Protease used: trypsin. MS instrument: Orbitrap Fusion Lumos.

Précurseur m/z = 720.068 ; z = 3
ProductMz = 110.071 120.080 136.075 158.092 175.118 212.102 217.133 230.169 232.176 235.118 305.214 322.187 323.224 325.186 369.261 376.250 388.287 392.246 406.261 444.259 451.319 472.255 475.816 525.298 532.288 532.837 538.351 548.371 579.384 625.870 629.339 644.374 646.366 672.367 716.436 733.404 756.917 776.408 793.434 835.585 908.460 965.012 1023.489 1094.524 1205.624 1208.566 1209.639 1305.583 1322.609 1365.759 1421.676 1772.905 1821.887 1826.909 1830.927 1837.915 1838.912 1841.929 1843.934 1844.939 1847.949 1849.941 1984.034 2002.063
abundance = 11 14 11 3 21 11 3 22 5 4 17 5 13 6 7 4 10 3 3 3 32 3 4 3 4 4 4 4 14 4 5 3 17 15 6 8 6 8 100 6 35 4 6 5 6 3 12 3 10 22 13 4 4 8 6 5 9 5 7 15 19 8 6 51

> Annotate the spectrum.
175.118 (y1 +R), 322.187 (y2 +F), 646.366 (y5 +PNL), 793.434 (y6 +F), 908.460 (y7 +D), 1023.489 (y8 +D), 1094.524 (y9 +A), 1208.566 (y10 +N), 1322.609 (y11 +N), 1421.676 (y12 +V), 369.261 (b1(2+) +[+304.2071]-K[+304.2071]), 475.816 (b3(2+) +VN), 532.837 (b4(2+) +N), 625.870 (b6(2+) +AD), 1365.759 (b7 +D), 756.917 (b8(2+) +F), 158.092 (y1-NH3), 532.288 (y4-NH3), 629.339 (y5-NH3), 776.408 (y6-NH3), 1305.583 (y11-NH3), 212.102 (int. PN), 325.186 (int. PNL), 472.255 (int. FPNL), 120.080 (immonium F), 305.214 (tag ion)

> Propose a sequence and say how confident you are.
[+304.2071]-K[+304.2071]VNNADDFPNLFR
Reliability: very strong, 99%
Other possibilities: none found

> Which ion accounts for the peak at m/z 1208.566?
Identity of m/z 1208.566: y10 - the last 10 residues (NADDFPNLFR), charge 1+.